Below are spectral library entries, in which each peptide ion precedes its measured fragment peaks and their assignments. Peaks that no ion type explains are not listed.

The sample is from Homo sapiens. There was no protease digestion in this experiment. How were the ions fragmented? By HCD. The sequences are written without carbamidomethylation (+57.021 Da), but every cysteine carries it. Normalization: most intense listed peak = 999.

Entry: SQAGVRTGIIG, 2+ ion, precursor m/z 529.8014
188.104 62 a2
189.123 583 y2
199.071 181 b2-NH3
216.098 974 b2
287.135 200 b3
379.201 50 b8 2+
427.230 135 b9-NH3 2+
435.742 207 b9 2+
443.227 56 b5
492.284 81 b10 2+
521.288 279 precursor-NH3 2+
599.324 49 b6
616.378 146 y6
715.446 49 y7
757.395 80 b8
772.468 363 y8
843.505 999 y9
853.453 72 b9-NH3
870.480 874 b9
Est. probability: 99%